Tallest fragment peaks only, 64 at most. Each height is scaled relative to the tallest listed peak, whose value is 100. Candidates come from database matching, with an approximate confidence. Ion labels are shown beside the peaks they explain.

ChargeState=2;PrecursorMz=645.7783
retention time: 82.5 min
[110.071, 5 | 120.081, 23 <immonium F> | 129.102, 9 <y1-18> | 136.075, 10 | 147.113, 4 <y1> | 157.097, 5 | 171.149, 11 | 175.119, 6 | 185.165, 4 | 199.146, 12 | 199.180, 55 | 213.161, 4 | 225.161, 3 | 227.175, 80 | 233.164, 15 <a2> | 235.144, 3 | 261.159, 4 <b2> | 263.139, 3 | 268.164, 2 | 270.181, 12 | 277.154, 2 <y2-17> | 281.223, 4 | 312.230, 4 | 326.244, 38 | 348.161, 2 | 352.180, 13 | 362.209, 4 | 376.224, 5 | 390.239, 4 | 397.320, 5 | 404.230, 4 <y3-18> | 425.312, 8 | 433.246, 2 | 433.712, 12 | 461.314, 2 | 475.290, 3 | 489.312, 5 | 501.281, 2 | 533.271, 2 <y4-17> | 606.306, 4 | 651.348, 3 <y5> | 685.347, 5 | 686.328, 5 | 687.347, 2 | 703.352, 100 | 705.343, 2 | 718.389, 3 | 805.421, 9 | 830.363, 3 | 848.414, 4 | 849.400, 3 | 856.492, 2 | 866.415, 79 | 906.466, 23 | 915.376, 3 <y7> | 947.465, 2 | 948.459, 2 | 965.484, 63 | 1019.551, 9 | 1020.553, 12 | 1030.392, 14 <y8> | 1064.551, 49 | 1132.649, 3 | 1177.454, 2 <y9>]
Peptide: LFDDC[Methylthio]TQQFK
Estimated probability: 90%
Modified residues: methylthio (MMTS) blocking on C5 | Elemental formula: C56H83N13O18S2 | Theoretical neutral mass: 1289.5420 Da | Intensity explained: 11% | Bonds covered: 5 of 9 | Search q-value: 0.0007

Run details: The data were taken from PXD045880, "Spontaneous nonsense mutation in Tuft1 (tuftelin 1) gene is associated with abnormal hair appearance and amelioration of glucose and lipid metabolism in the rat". Sample species: Rattus norvegicus. Recorded for this sample: strain: BXH6 recombinant inbred; material: liver; genotype: Tuft1 nonsense mutant. Digestion of the proteins employed trypsin. Mass spectrometer Orbitrap Exploris 480, fragmentation HCD.